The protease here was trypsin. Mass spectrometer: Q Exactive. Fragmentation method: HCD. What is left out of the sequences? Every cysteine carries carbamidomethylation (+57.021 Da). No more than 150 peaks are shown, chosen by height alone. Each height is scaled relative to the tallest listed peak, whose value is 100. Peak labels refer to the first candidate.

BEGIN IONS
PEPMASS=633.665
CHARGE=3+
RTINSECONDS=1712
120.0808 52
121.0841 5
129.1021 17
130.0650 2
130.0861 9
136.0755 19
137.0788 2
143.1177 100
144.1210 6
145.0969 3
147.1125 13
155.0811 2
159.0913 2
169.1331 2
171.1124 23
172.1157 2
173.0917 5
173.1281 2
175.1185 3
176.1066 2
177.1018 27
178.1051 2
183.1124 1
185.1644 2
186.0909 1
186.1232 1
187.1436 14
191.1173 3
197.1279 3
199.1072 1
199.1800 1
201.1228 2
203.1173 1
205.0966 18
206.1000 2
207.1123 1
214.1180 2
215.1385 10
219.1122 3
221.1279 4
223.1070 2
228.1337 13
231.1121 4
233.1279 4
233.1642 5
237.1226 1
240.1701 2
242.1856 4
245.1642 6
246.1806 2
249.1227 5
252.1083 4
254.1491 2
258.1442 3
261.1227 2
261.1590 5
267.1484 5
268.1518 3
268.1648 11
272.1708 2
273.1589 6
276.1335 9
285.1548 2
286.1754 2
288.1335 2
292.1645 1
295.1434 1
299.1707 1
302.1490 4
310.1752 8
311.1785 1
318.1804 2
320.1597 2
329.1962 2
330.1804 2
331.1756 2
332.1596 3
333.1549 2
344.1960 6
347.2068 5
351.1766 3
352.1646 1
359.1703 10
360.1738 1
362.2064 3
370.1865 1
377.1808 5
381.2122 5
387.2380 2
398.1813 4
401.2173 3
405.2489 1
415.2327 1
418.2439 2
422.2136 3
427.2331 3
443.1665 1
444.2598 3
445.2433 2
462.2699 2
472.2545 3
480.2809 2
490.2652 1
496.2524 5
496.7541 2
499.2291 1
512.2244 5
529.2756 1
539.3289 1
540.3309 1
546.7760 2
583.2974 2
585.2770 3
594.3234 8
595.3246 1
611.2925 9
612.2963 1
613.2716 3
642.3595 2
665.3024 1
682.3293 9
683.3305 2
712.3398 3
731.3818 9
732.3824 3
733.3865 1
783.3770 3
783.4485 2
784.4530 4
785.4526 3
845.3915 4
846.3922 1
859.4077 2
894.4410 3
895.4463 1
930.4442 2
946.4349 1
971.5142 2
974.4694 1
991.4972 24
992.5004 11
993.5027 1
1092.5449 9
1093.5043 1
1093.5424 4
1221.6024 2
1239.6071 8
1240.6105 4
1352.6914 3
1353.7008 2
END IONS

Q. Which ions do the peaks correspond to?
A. a2 (143.1177); immonium F (120.0808); internal GF-CO (177.1018); y8 (991.4972); b2 (171.1124); immonium Y (136.0755); internal GF (205.0966); y1-H2O (129.1021); internal TL-CO (187.1436); b3 (228.1337); y1 (147.1125); y8 M+1 (992.5004); internal ATL-H2O (268.1648); internal TL (215.1385); internal PYHNV (611.2925); y1-NH3 (130.0861); y6 (731.3818); internal GFA (276.1335); y9 (1092.5449); internal PYHNVA (682.3293); y10 (1239.6071); y2 (310.1752); y5 (594.3234); internal TLF-H2O (344.1960); a2 M+1 (144.1210); internal AT (173.0917); internal PYHN (512.2244); y3 (381.2122); y8++ (496.2524); internal GFAT (377.1808); internal LF-CO (233.1642); internal FT (249.1227); immonium F M+1 (121.0841); internal LF (261.1590); y9 M+1 (1093.5424); internal FT-CO (221.1279); internal FAT-H2O (302.1490); y10 M+1 (1240.6105); internal FT-H2O (231.1121); internal PY-CO (233.1279); internal HN (252.1083); internal PYH (398.1813); internal TLF (362.2064); internal FA-CO (191.1173); internal HNVA (422.2136); internal FA (219.1122); internal AT-CO (145.0969); internal HNV (351.1766); y7 (894.4410); y11 (1352.6914); internal TL-H2O (197.1279); y6 M+1 (732.3824); immonium Y M+1 (137.0788); internal PY (261.1227); internal AT-H2O (155.0811); b7-H2O (642.3595); y4 (480.2809); internal FAT (320.1597); internal GF-CO M+1 (178.1051); internal ATL (286.1754); internal PYHNVA M+1 (683.3305); y11 M+1 (1353.7008); y8++ M+1 (496.7541); internal NVA (285.1548); y4-H2O (462.2699); internal NV (214.1180); y9++ (546.7760); y10-H2O (1221.6024); internal GF M+1 (206.1000); b2 M+1 (172.1157); internal IGF (318.1804); y8 M+2 (993.5027); y6 M+2 (733.3865); y2-H2O (292.1645); y8-NH3 (974.4694); b6-H2O (529.2756); internal TPYH (499.2291); y7 M+1 (895.4463); internal PYHNV M+1 (612.2963); y2 M+1 (311.1785); y5 M+1 (595.3246); internal TP (199.1072); internal NV-CO (186.1232)

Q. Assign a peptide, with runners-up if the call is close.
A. GIGFATLFTPYHNVAYK (confidence 0.99)

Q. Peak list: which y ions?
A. y1, y2, y3, y4, y5, y6, y7, y8, y9, y10 and y11.

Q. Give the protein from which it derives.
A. Exported protein (KsCSTR_12510, Q1Q0G0, Kuenenia stuttgartiensis), residues 65 to 81.

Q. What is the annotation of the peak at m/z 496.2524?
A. Ion y8++ is the peak at m/z 496.2524: the last 8 residues (PYHNVAYK), charge 2+.